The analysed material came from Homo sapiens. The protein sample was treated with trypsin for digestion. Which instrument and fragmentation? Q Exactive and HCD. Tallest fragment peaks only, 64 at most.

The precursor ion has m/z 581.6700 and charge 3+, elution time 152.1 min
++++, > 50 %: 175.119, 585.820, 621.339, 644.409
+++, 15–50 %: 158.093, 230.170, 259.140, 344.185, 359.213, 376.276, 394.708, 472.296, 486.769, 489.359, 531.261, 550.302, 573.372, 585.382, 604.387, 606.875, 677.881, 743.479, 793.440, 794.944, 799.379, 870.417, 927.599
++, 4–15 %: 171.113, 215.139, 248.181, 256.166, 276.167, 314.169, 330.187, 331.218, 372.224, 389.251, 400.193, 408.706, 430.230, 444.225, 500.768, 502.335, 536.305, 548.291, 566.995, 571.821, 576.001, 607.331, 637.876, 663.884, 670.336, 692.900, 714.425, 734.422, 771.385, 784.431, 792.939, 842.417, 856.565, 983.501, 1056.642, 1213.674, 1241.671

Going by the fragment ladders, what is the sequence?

The precursor m/z of 581.6700 at charge 3+ translates to a neutral mass of 1741.988 Da.

y series, reading in from the C-terminus, initial value water plus a proton (19.018):
y1 175.119: +156.101 = R
y2 276.167: +101.048 = T
y3 389.251: +113.084 = L/I
y4 502.335: +113.084 = L/I
y5 573.372: +71.037 = A
y6 644.409: +71.037 = A
y7 743.479: +99.070 = V
y8 856.565: +113.086 = L/I
y9 927.599: +71.034 = A
y10 1056.642: +129.043 = E
From the final y ion to the whole peptide (MH+): 686.35 = a gap that this step does not resolve

b ladder (N-terminus first), start = proton (1.007):
b1 359.213: +358.206 = E with the terminal +229.16
b3 531.261: +172.048 = perhaps D + G (order unknown)
b? 1241.671: +710.410 = a gap that this step does not resolve

Given the precursor mass, the b ion at 531.261 and the y ion at 1056.642 break bonds that are 156.10 apart: R

What the steps support is [TMT6plex]-E[172.048]REALVAALLTR; they leave the rest open. Mass does not tell L from I, so L stands for either.

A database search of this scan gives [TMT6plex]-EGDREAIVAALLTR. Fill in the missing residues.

The gap of 172.048 is GD, calculated 172.048.
The whole peptide comes to 1741.989 Da, against 1741.988 measured.

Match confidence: near certain, 99%
What each peak is:
- 158.093: y1-NH3
- 171.113: internal-VA
- 175.119: y1
- 215.139: internal-LT
- 230.170: tag ion
- 256.166: internal-AAL
- 259.140: y2-NH3
- 276.167: y2
- 314.169: internal-EAI
- 331.218: a1
- 344.185: b4 2+
- 359.213: b1
- 372.224: y3-NH3
- 389.251: y3
- 400.193: b5-NH3 2+
- 408.706: b5 2+
- 444.225: b6 2+
- 500.768: b7 2+
- 502.335: y4
- 531.261: b3
- 550.302: b8 2+
- 573.372: y5
- 576.001: precursor-NH3 3+
- 585.820: b9 2+
- 606.875: y11 2+
- 621.339: b10 2+
- 644.409: y6
- 670.336: b4-NH3
- 677.881: b11 2+
- 692.900: y13 2+
- 734.422: b12 2+
- 743.479: y7
- 799.379: b5-NH3
- 856.565: y8
- 870.417: b6-NH3
- 927.599: y9
- 983.501: b7-NH3
- 1056.642: y10
- 1213.674: a10
- 1241.671: b10